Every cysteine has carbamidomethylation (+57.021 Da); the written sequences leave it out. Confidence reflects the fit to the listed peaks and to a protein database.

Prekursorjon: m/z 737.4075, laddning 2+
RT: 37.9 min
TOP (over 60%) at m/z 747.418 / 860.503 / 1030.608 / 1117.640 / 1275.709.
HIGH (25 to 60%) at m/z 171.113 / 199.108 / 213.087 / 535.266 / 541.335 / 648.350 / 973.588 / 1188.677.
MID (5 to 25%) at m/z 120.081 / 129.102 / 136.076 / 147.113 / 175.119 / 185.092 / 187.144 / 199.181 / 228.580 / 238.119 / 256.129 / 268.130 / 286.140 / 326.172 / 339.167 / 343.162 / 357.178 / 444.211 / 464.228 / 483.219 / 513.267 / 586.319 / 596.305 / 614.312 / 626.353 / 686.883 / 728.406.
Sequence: TPSASGLLVLASAMR 99%
Formula: C63H112N18O20S; Theoretical neutral mass: 1472.8021 Da; Bond coverage: 12 of 14; Source protein: Dynein axonemal assembly factor 5 (DNAAF5, Q86Y56); Protein positions: 447-461; Stretches of unproven order: S12-M14
Matched peaks:
171.113  a2
175.119  y1
185.092  int PS
199.108  b2
238.119  int PSA-H2O
256.129  int PSA
268.130  b3-H2O
286.140  b3
339.167  b4-H2O
343.162  int PSAS
357.178  b4
444.211  b5
464.228  y4
483.219  b6-H2O
513.267  int PSASGL
535.266  y5
586.319  a7
596.305  b7-H2O
614.312  b7
648.350  y6
686.883  y14(2+)
728.406  precursor-H2O(2+)
747.418  y7
860.503  y8
973.588  y9
1030.608  y10
1117.640  y11
1188.677  y12
1275.709  y13

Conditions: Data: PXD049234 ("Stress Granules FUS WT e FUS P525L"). The sample was prepared from Homo sapiens. The study characterises the protein content of stress granules in a neural human cell model carrying wild-type FUS or the ALS-linked FUS P525L mutant. Stress granules induced by arsenite were immunoprecipitated through GFP-tagged G3BP1, with beads-only controls, in triplicate. Experimental condition: material: stress granule immunoprecipitate; genotype: FUS wild type; treatment: anti-GFP pull-down (GFP-G3BP1); stress: sodium arsenite 0.5 mM. Enzyme: trypsin. Spectra from Orbitrap Exploris 480, fragmentation method HCD.